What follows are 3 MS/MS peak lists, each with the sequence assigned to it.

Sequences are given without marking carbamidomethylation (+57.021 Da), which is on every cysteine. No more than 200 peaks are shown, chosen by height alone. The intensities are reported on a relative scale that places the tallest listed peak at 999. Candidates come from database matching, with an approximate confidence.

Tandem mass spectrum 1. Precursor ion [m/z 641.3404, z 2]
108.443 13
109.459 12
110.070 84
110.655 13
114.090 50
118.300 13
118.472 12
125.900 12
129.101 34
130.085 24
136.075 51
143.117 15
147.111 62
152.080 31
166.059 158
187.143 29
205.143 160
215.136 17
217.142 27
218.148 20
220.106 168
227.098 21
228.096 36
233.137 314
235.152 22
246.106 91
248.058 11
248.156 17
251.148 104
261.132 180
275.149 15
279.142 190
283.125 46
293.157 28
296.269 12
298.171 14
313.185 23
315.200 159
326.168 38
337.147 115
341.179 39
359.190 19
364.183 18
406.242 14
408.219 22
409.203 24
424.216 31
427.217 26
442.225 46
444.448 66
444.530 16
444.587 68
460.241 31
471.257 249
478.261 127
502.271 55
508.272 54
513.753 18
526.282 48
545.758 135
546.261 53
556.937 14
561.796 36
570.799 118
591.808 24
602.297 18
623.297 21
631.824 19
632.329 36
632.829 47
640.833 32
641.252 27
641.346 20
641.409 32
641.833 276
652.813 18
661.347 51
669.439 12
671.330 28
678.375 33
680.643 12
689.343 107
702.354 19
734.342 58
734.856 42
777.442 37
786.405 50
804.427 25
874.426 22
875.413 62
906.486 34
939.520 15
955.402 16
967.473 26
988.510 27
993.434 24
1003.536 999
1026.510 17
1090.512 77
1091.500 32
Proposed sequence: (+42.01)-VHPEVTVYPAK
Estimated confidence: 99%
Modified residues: acetylation on the N-terminus
Monoisotopic mass: 1280.6765 Da
Bond coverage: 9 of 10
Matched peaks: 110.07 is immonium H; 114.09 is a1; 129.10 is y1-H2O; 130.09 is y1-NH3; 136.08 is immonium Y; 147.11 is y1; 218.15 is y2; 251.15 is a2; 261.13 is b2-H2O; 279.14 is b2; 298.17 is y3-NH3; 315.20 is y3; 326.17 is PEV internal; 364.18 is TVY internal; 427.22 is PEVT internal; 478.26 is y4; 502.27 is y9++; 526.28 is PEVTV internal; 561.80 is y10-H2O++; 570.80 is y10++; 632.33 is precursor-H2O++; 632.83 is precursor-NH3++; 661.35 is y6-NH3; 678.38 is y6; 689.34 is PEVTVY internal; 777.44 is y7; 786.41 is b7-H2O; 906.49 is y8; 967.47 is b8; 1003.54 is y9

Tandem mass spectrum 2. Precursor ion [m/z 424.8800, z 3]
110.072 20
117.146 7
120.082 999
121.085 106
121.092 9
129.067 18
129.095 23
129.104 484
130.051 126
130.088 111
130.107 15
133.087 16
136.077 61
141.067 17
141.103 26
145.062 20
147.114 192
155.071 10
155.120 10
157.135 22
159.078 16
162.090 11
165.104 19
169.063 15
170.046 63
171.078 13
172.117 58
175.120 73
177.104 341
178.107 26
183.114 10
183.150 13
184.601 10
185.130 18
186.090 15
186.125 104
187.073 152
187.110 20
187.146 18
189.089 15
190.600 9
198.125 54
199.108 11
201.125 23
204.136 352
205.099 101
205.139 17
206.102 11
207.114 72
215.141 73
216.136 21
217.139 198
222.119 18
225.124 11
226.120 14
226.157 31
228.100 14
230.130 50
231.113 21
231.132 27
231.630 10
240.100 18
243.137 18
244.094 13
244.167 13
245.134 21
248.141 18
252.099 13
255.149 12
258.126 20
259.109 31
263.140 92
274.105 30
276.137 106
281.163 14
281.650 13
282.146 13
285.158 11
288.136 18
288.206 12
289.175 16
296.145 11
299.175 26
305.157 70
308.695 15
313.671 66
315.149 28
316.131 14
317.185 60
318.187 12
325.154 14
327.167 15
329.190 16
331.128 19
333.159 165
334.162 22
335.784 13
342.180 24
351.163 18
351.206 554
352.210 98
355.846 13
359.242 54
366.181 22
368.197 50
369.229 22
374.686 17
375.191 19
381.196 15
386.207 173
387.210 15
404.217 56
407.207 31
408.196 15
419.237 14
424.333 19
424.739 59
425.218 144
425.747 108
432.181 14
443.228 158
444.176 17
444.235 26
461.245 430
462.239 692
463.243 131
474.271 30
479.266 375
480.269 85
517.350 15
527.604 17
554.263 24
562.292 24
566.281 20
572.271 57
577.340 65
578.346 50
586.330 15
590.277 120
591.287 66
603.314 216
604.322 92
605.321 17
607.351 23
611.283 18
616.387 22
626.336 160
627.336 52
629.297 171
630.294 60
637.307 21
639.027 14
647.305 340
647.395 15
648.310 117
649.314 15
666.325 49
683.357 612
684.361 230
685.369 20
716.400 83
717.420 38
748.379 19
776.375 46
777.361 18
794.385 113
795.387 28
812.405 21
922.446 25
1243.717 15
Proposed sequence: KSTSGEGFQFGK
Estimated confidence: 90%
Modified residues: none
Monoisotopic mass: 1271.6146 Da
Bond coverage: 10 of 11
Matched peaks: 120.08 is immonium F; 121.09 is immonium F 13C; 129.10 is y1-H2O; 130.09 is y1-NH3; 130.11 is y1-H2O 13C; 145.06 is SG internal; 147.11 is y1; 159.08 is GE-CO internal; 169.06 is GE-H2O internal; 171.08 is ST-H2O internal; 177.10 is GF-CO internal; 178.11 is GF-CO internal 13C; 186.13 is y2-H2O; 187.07 is GE internal; 187.11 is y2-NH3; 189.09 is ST internal; 198.13 is b2-H2O; 199.11 is b2-NH3; 204.14 is y2; 205.10 is GF internal; 205.14 is y2 13C; 206.10 is GF internal 13C; 216.14 is b2; 222.12 is b5-H2O++; 244.09 is GEG internal; 248.14 is FQ-CO internal; 274.11 is SGE internal; 276.14 is FQ internal; 299.18 is b3-H2O; 305.16 is y5-NH3++; 313.67 is y5++; 315.15 is b7-H2O++; 317.19 is b3; 318.19 is b3 13C; 331.13 is SGEG internal; 333.16 is GFQ internal; 334.16 is GFQ internal 13C; 342.18 is y6++; 351.21 is y3; 352.21 is y3 13C; 386.21 is b4-H2O; 387.21 is b4-H2O 13C; 404.22 is b4; 443.23 is b5-H2O; 444.24 is b5-H2O 13C; 462.24 is y4-NH3; 463.24 is y4-NH3 13C; 479.27 is y4; 480.27 is y4 13C; 562.29 is a6; 572.27 is b6-H2O; 590.28 is b6; 626.34 is y5; 627.34 is y5 13C; 629.30 is b7-H2O; 630.29 is b7-H2O 13C; 647.31 is b7; 648.31 is b7 13C; 649.31 is b7 13C2; 666.33 is y6-NH3; 683.36 is y6; 684.36 is y6 13C; 685.37 is y6 13C2; 794.39 is y7-H2O; 795.39 is y7-H2O 13C; 812.41 is y7

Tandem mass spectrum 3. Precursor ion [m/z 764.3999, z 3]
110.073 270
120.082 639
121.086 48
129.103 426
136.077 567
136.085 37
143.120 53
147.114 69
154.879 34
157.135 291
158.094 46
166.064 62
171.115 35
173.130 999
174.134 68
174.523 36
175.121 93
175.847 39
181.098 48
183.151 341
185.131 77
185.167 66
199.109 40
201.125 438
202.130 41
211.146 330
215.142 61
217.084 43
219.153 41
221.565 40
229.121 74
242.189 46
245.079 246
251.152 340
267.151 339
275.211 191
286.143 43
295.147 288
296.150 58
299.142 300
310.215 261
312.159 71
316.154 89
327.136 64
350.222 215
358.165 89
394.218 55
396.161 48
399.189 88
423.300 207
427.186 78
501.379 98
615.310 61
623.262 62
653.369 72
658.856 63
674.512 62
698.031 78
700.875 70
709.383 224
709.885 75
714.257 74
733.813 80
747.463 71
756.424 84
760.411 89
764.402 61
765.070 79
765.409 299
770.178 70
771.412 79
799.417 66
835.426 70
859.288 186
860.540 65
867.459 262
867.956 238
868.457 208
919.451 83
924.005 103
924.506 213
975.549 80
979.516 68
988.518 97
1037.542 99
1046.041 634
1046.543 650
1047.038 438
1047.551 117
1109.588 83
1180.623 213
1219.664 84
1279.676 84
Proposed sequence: SLDELSEKGIEDDLMDLIKK
Estimated confidence: 90%
Modified residues: none
Monoisotopic mass: 2290.1614 Da
Bond coverage: 10 of 19
Protein match: Serine/threonine-protein phosphatase CPPED1 (CPPED1, Q9BRF8)
Matched peaks: 129.10 is y1-H2O; 147.11 is y1; 173.13 is a2; 174.13 is a2 13C; 201.13 is b2; 202.13 is b2 13C; 275.21 is y2; 316.15 is b3; 358.17 is LDE internal; 427.19 is b4-H2O; 501.38 is y4; 747.46 is y6; 764.40 is precursor+++; 860.54 is y7; 867.46 is y15++; 867.96 is y15++ 13C; 868.46 is y15++ 13C2; 924.01 is y16++; 924.51 is y16++ 13C; 975.55 is y8; 979.52 is y17-H2O++; 988.52 is y17++; 1037.54 is y18-NH3++; 1046.04 is y18++; 1046.54 is y18++ 13C; 1047.04 is y18++ 13C2

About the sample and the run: Derived from Homo sapiens. Fragmentation was done with HCD.